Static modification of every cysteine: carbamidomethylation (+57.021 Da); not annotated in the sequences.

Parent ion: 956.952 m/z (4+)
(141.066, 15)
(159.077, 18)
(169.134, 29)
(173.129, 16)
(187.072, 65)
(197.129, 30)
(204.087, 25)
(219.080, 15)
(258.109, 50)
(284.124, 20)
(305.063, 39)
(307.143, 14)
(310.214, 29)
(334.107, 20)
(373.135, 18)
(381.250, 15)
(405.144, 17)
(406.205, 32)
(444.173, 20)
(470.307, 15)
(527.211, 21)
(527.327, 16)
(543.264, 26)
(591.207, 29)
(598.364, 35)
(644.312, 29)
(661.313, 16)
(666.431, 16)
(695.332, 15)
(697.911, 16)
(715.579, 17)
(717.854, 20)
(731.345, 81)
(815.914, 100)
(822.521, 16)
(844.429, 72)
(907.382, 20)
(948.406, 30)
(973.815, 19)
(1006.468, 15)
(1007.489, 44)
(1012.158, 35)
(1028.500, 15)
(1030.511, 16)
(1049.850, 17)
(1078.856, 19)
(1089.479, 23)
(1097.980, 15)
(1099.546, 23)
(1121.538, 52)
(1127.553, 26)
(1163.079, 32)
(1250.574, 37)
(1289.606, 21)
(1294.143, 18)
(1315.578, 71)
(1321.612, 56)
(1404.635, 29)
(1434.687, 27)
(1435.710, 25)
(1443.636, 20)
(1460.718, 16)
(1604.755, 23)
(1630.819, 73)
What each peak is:
406.205,y(4)
543.264,y(5) +H
644.312,y(6) +T
731.345,y(7) +S
844.429,y(8) +L
1007.489,y(9) +Y
1121.538,y(10) +N
1250.574,y(11) +E
1321.612,y(12) +A
661.313,y(12)^2+
1434.687,y(13) +L
717.854,y(13)^2+
1630.819,y(15) +PV
815.914,y(15)^2+
1030.511,y(19)^2+
1127.553,y(21)^2+ +GH
1163.079,y(22)^2+ +A
1294.143,y(24)^2+ +YV
973.815,y(28)^3+
1012.158,y(29)^3+ +D
1049.850,y(30)^3+ +L
1078.856,y(31)^3+ +S
187.072,b(2) +GE
258.109,b(3) +A
373.135,b(4) +D
444.173,b(5) +A
591.207,b(6) +M[Oxidation]
1097.980,b(22)^2+
527.211,b(6)-CH4SO
159.077,a(2)
169.134,int. VP-CO
197.129,int. VP
219.080,int. AM[Oxidation]
310.214,int. LVP
334.107,int. DAM[Oxidation]
381.250,int. PVLA
405.144,int. ADAM[Oxidation]
Best match: GEADAM[Oxidation]SLDGGFAYVAGHCGLVPVLAENYLSTHSSGR (confidence 99%)
PTMs: oxidation on M6
Formula: C164H250N46O56S2
Monoisotopic mass: 3823.7570 Da
Intensity explained: 67%
Bonds covered: 23 of 36
From protein: Inhibitor of carbonic anhydrase (Inhca, Q9DBD0)
Protein positions: 397-433
Organism: Mus musculus
Order taken from the database: G1-E2, G10-A13, Y14-V15, G17-H18, C19-V22, P23-V24, S34-R37

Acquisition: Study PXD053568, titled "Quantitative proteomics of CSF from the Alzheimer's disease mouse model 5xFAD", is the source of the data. The material is from Mus musculus. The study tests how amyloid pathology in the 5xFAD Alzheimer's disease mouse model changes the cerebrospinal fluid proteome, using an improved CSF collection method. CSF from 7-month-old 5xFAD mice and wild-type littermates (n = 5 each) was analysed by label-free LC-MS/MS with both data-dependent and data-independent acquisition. Recorded for this sample: material: cerebrospinal fluid. The digestion used trypsin. Instrument used: Q Exactive HF. Fragmentation used: HCD.